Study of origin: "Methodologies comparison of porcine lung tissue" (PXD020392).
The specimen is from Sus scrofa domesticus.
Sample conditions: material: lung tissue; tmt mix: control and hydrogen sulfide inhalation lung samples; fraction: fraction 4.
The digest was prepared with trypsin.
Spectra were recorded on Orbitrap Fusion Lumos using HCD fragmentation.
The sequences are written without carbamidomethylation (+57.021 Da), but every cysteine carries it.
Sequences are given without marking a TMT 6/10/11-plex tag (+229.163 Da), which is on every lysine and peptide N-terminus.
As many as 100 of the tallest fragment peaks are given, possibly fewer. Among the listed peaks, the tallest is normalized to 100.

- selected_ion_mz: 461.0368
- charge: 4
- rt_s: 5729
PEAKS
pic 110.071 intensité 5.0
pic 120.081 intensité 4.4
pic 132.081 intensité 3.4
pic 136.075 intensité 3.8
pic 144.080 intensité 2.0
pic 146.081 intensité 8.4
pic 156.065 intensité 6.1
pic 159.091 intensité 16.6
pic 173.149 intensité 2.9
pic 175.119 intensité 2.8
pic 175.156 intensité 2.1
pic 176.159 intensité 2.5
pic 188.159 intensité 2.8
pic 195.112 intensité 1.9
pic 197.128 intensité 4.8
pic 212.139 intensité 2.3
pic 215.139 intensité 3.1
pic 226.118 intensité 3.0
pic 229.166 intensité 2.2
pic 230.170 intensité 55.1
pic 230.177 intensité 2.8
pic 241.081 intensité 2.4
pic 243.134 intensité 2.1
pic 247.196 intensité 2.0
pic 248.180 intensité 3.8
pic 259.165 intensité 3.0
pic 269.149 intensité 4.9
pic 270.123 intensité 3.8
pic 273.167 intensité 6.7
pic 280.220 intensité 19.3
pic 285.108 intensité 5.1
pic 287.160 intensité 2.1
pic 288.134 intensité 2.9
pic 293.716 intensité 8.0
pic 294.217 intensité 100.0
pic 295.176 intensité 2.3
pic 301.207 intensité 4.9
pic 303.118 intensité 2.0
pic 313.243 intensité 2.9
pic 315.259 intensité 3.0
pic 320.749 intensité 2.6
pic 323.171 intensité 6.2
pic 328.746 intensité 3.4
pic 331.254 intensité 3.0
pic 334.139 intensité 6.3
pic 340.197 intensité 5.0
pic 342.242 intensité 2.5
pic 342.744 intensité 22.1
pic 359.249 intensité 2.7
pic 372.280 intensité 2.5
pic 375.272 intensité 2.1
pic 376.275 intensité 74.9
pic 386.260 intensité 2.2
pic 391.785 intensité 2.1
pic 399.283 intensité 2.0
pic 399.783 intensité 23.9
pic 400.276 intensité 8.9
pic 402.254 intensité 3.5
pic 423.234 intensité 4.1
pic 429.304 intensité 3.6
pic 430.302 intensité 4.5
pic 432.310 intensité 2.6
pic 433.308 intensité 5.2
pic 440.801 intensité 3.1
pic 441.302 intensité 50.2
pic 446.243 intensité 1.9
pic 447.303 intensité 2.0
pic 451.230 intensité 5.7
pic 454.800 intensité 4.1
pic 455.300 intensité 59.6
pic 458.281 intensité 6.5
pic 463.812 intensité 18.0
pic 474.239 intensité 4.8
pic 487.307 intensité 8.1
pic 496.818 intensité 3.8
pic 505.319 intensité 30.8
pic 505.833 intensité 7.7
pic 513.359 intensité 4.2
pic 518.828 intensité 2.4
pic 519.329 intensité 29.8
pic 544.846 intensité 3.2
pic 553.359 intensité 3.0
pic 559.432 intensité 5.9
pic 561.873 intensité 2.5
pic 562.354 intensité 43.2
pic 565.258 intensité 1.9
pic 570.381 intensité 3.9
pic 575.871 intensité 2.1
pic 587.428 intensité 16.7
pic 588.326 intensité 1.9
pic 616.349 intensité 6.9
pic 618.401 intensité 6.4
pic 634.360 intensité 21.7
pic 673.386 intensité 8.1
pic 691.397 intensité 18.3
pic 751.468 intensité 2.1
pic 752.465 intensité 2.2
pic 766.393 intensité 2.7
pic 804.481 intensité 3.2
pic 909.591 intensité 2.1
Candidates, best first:
#1 KPPQQLEWK [confident]
PTMs: only the fixed ones
Explained intensity: 53%
Backbone bonds with an ion: 7 of 8
Neutral mass: 1840.118 Da
Order not shown by the fragments: P3-Q4
Fragment annotation: imm(W) 159.09 | internal PP 195.11 | internal LE-CO 215.14 | internal PQ 226.12 | intact tag 230.17 | internal LE 243.13 | y2-NH3++ 273.17 | b1++ 294.22 | internal PPQ 323.17 | b2++ 342.74 | y1-NH3 359.25 | y1 376.28 | internal PPQQ 451.23 | b4++ 455.30 | b5++ 519.33 | a1 559.43 | y2 562.35 | b6++ 575.87 | b1 587.43 | y3-H2O 673.39 | y3 691.40 | y4 804.48 | b4 909.59